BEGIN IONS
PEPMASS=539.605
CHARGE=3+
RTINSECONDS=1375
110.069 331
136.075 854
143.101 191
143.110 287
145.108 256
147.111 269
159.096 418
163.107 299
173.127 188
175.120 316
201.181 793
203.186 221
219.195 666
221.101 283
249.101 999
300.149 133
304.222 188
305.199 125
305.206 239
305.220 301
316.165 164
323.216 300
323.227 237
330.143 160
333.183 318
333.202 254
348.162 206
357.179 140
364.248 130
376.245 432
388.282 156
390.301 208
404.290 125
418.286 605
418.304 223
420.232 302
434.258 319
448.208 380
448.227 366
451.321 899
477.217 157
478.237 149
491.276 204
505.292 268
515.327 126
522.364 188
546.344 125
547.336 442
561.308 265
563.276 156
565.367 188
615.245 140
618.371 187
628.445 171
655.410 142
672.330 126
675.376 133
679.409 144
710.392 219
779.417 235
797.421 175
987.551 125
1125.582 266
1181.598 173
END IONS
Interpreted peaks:
175.120: y1 +R
333.183: y3 +AS
448.208: y4 +N[Deamidated]
561.308: y5 +L
418.304: b1 +[iTRAQ8plex]-I
547.336: b2 +E
710.392: b3 +Y
797.421: b4 +S
316.165: y3-NH3
672.330: y6-NH3
779.417: b4-H2O
390.301: a1
300.149: int(LN[Deamidated]A)
357.179: int(QLN[Deamidated])
136.075: immonium Y
305.206: intact tag
Peptide call: [iTRAQ8plex]-IEYSMQLN[Deamidated]ASR
Reliability: very strong, 99%
Elemental formula: C62[13C]7H113N18[15N]O23S | Theoretical neutral mass: 1615.8183 Da | Intensity explained: 25% | Cleavages seen: 8 of 10 | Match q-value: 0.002

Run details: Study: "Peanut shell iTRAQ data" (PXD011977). Organism of origin: Arachis hypogaea. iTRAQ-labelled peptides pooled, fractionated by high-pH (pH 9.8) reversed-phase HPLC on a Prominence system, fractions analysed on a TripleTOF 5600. Sample conditions: run type: fraction series; material: shell; extract: high-pH reversed-phase peptide fraction; itraq channels: mixed treatment conditions. Protein digestion was performed with trypsin. The spectra were recorded on TripleTOF 5600.